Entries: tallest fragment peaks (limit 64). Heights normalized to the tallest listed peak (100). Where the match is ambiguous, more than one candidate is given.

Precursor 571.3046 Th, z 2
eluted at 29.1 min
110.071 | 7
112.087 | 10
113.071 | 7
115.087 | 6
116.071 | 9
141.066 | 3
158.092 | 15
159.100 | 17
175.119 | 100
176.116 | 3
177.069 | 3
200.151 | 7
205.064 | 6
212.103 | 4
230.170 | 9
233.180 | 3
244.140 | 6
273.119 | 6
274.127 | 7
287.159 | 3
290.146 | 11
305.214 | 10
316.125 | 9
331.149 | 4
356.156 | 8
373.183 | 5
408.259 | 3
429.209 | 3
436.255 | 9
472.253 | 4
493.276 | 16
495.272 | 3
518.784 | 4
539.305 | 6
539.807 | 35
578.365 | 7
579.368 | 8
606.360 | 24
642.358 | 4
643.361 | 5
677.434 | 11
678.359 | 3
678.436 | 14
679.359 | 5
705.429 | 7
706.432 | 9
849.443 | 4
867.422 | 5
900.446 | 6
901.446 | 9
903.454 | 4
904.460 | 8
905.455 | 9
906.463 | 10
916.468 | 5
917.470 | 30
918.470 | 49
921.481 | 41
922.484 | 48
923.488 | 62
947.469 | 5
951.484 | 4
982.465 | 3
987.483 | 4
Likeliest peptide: (tmtpro)-MGLVM(ox)DR
Confidence: 0.99
Modified residues: a TMTpro tag on the N-terminus and oxidation on M5
Molecular formula: C41[13C]7H85N11[15N]2O14S2
Calculated monoisotopic mass: 1140.5956 Da
Precursor error: -0.8 ppm
Protein match: Heterogeneous nuclear ribonucleoprotein M (HNRNPM, P52272)
Protein positions: 437-443
Precursor neutral mass: 1140.595 Da
Order not shown by the fragments: none
Labelled peaks:
- 112.09: imm(R-17)
- 158.09: y1-17
- 175.12: y1
- 273.12: y2-17
- 290.15: y2
- 305.21: cleaved tag
- 373.18: y3-64
- 408.26: a1
- 436.26: b1
- 472.25: y4-64
- 493.28: b2
- 539.31: precursor-64^2+
- 578.37: a3
- 606.36: b3
- 642.36: y6-64
- 677.43: a4
- 705.43: b4

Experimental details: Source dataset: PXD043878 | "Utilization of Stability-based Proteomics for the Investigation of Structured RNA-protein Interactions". Sampled organism(s): Homo sapiens. Conditions of this sample: strain: LNCaP; material: nuclear lysate. Proteins were proteolysed with trypsin. Instrument used: Orbitrap Exploris 480. Fragmentation used: HCD.